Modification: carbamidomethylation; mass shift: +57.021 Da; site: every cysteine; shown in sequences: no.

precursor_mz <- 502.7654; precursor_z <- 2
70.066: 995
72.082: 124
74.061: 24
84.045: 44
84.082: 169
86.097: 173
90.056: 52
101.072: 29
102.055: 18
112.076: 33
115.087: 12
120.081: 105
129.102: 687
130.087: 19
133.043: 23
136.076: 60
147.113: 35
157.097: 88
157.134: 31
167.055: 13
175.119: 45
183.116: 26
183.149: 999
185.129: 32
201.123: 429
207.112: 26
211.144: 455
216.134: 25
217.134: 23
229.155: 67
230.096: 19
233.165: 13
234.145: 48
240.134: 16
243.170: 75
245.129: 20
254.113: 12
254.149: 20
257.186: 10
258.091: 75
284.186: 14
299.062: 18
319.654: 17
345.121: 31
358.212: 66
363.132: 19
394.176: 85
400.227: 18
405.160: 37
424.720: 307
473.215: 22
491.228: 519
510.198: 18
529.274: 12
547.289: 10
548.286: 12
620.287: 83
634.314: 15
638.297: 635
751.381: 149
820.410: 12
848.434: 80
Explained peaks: 70.07 [imm(P)] | 72.08 [imm(V)] | 84.08 [imm(K-NH3)] | 86.10 [imm(L/I)] | 120.08 [imm(F)] | 129.10 [a2] | 130.09 [y1-NH3] | 133.04 [imm(C(cam))] | 147.11 [y1] | 157.10 [b2] | 183.15 [PI-CO internal] | 211.14 [PI internal] | 216.13 [y2-H2O] | 217.13 [FP-CO internal] | 230.10 [PC-CO internal] | 234.15 [y2] | 245.13 [FP internal] | 254.15 [b3] | 258.09 [PC internal] | 319.65 [y5^2+] | 345.12 [PCS internal] | 358.21 [PIF internal] | 394.18 [y3] | 405.16 [FPC internal] | 424.72 [y7^2+] | 473.22 [y4-H2O] | 491.23 [y4] | 620.29 [y5-H2O] | 638.30 [y5] | 751.38 [y6] | 848.43 [y7]
Best match: GVPIFPCSK, 99%
Modified residues: only the fixed ones
Calculated monoisotopic mass: 1003.5161 Da
Matched intensity: 83%
Protein match: Cyclic nucleotide-binding domain protein (MXAN_6248, Q1CYZ6)
Position in protein: 379-387
Precursor neutral mass: 1003.516 Da
Residues whose order the peaks leave open: G1-V2

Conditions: Organism: Myxococcus xanthus DK 1622. Sample conditions: strain: DK1622 derivative. Cleaved with trypsin. Note that the instrument was Q Exactive.